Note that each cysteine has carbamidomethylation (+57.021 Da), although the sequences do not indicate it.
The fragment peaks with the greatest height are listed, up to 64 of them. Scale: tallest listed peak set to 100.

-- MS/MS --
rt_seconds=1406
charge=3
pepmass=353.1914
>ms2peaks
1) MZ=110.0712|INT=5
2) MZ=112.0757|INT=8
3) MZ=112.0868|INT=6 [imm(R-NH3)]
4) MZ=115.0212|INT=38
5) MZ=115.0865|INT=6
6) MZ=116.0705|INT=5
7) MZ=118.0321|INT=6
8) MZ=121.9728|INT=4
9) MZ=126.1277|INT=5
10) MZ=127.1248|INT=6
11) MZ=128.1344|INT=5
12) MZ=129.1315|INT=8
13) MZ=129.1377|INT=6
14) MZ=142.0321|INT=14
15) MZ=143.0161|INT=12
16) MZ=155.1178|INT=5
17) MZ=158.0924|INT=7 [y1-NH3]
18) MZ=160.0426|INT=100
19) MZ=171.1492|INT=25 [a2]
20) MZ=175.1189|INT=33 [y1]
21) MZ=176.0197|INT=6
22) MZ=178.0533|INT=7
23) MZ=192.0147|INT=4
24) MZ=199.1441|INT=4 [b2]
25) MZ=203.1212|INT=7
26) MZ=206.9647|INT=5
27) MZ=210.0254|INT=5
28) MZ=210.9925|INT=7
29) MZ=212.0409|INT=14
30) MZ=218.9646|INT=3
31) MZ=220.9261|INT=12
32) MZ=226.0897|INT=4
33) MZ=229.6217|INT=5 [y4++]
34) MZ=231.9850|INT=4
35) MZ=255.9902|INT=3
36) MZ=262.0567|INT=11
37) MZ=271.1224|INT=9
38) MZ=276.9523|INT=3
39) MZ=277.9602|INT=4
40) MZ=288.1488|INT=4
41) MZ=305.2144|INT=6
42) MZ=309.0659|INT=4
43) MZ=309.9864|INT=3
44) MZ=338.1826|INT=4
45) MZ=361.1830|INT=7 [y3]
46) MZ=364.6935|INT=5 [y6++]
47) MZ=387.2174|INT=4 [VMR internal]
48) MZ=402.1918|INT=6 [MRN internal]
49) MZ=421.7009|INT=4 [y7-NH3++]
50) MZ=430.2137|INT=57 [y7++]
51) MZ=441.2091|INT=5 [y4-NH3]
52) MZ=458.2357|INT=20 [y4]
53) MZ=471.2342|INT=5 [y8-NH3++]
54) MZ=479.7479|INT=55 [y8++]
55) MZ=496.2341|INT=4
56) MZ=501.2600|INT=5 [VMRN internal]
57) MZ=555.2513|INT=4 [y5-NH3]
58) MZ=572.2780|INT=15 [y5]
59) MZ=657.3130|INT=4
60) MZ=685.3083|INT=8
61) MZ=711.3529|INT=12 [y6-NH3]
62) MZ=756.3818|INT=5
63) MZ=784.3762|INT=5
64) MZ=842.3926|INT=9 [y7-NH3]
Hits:
  VVMRNPGER (99%)
Mods: none
Elemental formula: C43H76N16O13S
Monoisotopic mass: 1056.5498 Da
Matched intensity: 43%
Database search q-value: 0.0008

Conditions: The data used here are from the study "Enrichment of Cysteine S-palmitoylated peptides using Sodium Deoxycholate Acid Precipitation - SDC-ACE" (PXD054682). The study's record names Acyrthosiphon pisum and Mus musculus. The study introduces SDC-ACE, an enrichment method for S-palmitoylated peptides based on their co-precipitation with sodium deoxycholate under acidic conditions. It is applied to mouse brain, to six mouse tissues compared by TMTpro labelling, and to brains of diabetic db/db mice versus wild type. Experimental condition: material: tissue membrane protein fraction (pooled TMT mix of six tissues); tmt channels: kidney, heart, brain, liver, brown adipose tissue, white adipose tissue (2 replicates each), tissue mixture; extract: SDC-ACE enriched de-palmitoylated peptides; method: TMTpro labelling, high pH RP fractionation, Orbitrap Exploris 480, HCD; fraction: high pH fraction 03. Protease used: trypsin. Which fragmentation method? HCD.